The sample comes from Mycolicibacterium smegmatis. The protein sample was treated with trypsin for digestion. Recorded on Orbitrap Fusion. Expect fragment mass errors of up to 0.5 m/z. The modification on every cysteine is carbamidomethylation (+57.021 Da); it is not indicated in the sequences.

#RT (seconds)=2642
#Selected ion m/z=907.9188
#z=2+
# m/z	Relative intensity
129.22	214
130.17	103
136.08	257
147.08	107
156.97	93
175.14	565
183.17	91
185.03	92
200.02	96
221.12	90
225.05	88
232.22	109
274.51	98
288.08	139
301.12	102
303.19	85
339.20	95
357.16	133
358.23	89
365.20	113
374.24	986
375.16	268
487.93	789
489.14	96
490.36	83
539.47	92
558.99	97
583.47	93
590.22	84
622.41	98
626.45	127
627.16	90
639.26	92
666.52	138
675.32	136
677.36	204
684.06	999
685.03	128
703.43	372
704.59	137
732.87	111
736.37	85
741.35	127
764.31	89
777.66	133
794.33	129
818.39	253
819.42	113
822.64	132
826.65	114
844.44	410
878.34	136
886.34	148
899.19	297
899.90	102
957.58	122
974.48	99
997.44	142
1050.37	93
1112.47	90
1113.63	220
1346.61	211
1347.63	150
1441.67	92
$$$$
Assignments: 175.14 = y1; 303.19 = y2; 374.24 = y3; 590.22 = y5; 703.43 = y6; 818.39 = y7; 974.48 = y8; 487.93 = y8^2; 684.06 = y11^2; 741.35 = y12^2; 997.44 = b8; 1112.47 = b9; 1441.67 = b12; 357.16 = y3-NH3; 899.19 = p-H2O^2; 136.08 = Y immonium; 375.16 = y3+i; 704.59 = y6+i; 819.42 = y7+i
Rank 1: LGYDNYDRDLTDAQR
ID confidence: 0.99
Mods: none; Chemical formula: C76H115N23O29; Calculated monoisotopic mass: 1813.8231 Da; Error: -0.0 ppm; Cleavages seen: 9 of 14; Observed mass: 1813.823 Da